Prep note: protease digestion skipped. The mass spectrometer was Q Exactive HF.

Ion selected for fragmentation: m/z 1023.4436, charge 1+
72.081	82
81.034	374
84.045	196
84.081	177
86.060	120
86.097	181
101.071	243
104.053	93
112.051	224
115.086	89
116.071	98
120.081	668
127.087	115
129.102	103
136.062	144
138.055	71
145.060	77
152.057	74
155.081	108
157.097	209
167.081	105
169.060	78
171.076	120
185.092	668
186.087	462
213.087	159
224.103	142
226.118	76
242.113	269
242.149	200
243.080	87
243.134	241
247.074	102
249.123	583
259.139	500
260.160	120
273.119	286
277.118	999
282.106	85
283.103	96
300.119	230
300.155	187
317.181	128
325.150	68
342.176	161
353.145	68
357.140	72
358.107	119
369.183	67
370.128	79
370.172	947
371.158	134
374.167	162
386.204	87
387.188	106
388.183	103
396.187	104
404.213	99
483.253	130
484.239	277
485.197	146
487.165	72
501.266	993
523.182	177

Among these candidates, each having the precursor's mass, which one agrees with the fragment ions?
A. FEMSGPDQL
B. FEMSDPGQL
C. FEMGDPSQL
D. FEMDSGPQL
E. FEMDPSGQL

Option E. Matched fragment ions of the b and y series: 2 for A, 3 for B, 2 for C, 4 for D and 6 for E.

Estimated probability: 99%
Assignments: b2 = 277.118 | y5 = 501.266 | PSGQ internal = 370.172 | immonium F = 120.081 | a2 = 249.123 | SGQ internal = 273.119 | y5-NH3 = 484.239 | PSG internal = 242.113 | immonium Q = 101.071 | DPS internal = 300.119 | y2-H2O = 242.149 | immonium E-H2O = 84.045 | immonium L/I = 86.097 | b4 = 523.182 | PSG-H2O internal = 224.103 | y5-H2O = 483.253 | y3 = 317.181 | y2 = 260.160 | y4-NH3 = 387.188 | y4 = 404.213 | immonium M = 104.053 | y4-H2O = 386.204 | DPS-H2O internal = 282.106 | DPSG internal = 357.140